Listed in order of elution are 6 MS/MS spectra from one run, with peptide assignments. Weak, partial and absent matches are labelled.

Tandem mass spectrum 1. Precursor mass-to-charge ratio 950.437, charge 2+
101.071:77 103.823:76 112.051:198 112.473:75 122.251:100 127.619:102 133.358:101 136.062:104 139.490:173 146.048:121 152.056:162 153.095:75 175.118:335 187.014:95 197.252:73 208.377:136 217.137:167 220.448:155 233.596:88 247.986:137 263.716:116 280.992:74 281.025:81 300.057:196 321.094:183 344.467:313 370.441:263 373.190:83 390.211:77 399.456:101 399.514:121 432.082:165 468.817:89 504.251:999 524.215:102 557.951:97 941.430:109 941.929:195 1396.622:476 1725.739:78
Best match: MIQEQTMLNVADNSGAR + a sodium ion in place of a proton (+21.982 Da) (site open), outside chance
Ions assigned: 504.251 -> y5, 1396.622 -> b12, 175.118 -> y1, 941.929 -> parent-NH3++, 217.137 -> a2, 941.430 -> parent-H2O++, 524.215 -> b4, 373.190 -> b3, 1725.739 -> b16, 101.071 -> imm Q, 390.211 -> y4

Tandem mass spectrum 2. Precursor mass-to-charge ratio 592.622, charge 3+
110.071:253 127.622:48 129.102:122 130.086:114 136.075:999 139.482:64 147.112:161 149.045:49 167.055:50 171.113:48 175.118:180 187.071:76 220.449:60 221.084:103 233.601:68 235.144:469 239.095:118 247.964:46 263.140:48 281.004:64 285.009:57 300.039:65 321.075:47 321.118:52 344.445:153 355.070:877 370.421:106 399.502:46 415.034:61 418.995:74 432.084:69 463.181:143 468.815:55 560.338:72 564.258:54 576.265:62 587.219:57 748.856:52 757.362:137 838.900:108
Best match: VYSGVVNSGDTVLNSVK with a calcium ion in place of two protons (+37.947 Da); the site is not settled, uncertain
Ions assigned: 136.075 -> imm Y, 235.144 -> a2, 147.112 -> y1, 757.362 -> y15++, 129.102 -> y1-H2O, 130.086 -> y1-NH3, 838.900 -> y16++, 560.338 -> y5, 748.856 -> y15-NH3++, 263.140 -> b2

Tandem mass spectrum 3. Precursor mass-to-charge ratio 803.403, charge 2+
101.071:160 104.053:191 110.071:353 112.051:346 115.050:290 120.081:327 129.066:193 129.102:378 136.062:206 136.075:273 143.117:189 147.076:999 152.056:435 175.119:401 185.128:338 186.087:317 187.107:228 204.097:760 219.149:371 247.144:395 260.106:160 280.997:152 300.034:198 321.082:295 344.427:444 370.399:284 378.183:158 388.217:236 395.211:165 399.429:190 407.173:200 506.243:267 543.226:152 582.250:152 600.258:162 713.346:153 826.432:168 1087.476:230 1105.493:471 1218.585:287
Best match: VFMQPASEGTGIIAGGA, probable
Modified residues: none; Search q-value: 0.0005; Peptide ends: one end was not made by the enzyme; Residues whose order the peaks leave open: V1-F2, P5-G11, I13-A14, G16-A17
Ions assigned: 147.076 -> y2, 204.097 -> y3, 1105.493 -> b11, 247.144 -> b2, 219.149 -> a2, 185.128 -> internal IA, 120.081 -> imm F, 186.087 -> y3-H2O, 115.050 -> internal GG, 1218.585 -> b12, 506.243 -> b4, 388.217 -> y5, 1087.476 -> b11-H2O, 407.173 -> internal FMQ, 129.066 -> y2-H2O, 104.053 -> imm M, 260.106 -> internal MQ, 101.071 -> imm Q, 378.183 -> b3

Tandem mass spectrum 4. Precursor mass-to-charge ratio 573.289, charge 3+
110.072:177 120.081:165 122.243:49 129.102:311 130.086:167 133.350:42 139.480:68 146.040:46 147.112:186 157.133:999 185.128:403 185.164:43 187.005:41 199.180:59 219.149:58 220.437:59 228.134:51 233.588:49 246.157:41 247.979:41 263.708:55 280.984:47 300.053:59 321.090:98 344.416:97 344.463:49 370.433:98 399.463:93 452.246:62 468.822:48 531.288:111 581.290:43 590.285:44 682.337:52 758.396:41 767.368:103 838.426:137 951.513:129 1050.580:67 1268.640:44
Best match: not identified

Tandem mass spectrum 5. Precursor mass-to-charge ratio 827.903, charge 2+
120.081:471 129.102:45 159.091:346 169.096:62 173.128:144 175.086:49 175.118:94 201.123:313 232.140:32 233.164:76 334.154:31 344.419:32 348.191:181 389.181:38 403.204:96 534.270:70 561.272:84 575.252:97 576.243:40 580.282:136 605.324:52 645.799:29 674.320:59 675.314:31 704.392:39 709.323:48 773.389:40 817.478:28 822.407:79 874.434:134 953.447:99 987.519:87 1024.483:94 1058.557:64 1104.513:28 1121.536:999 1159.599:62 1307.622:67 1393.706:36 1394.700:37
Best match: SLFWPAMLEGSNFR, secure
Modified residues: none; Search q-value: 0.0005; Peptide ends: one end was not made by the enzyme; Residues whose order the peaks leave open: S1-L2, G10-F13
Ions assigned: 1121.536 -> y10, 120.081 -> imm F, 159.091 -> imm W, 201.123 -> b2, 348.191 -> b3, 173.128 -> a2, 580.282 -> y5, 953.447 -> y8, 1024.483 -> y9, 175.118 -> y1, 561.272 -> y10++, 822.407 -> y7, 534.270 -> b4, 1307.622 -> y11, 169.096 -> internal PA, 709.323 -> y6, 334.154 -> internal FW, 645.799 -> y11-NH3++, 1104.513 -> y10-NH3

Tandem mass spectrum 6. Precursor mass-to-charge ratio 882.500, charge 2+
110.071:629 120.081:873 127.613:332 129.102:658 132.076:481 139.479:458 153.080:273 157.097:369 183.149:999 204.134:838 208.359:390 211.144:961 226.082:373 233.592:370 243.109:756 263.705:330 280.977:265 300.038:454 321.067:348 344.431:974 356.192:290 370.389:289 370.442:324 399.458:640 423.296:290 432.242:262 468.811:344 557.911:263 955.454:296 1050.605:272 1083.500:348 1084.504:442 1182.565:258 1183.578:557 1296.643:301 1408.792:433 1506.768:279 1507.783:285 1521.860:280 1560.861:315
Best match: NQLGSTIIVLATVVEGK and a sodium ion in place of a proton (+21.982 Da), position not fixed by the fragments, uncertain
Ions assigned: 204.134 -> y2, 243.109 -> b2, 129.102 -> y1-H2O, 1408.792 -> y14, 226.082 -> b2-NH3, 1560.861 -> b15, 356.192 -> b3, 1521.860 -> y15, 1050.605 -> y10

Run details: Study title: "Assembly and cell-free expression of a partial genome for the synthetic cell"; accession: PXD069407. Sample details: material: cell-free expression reaction (PURE system); time: 16 h at 37 °C; extract: tryptic digest. Cleaved with trypsin. The mass spectrometer used for acquisition was Q Exactive.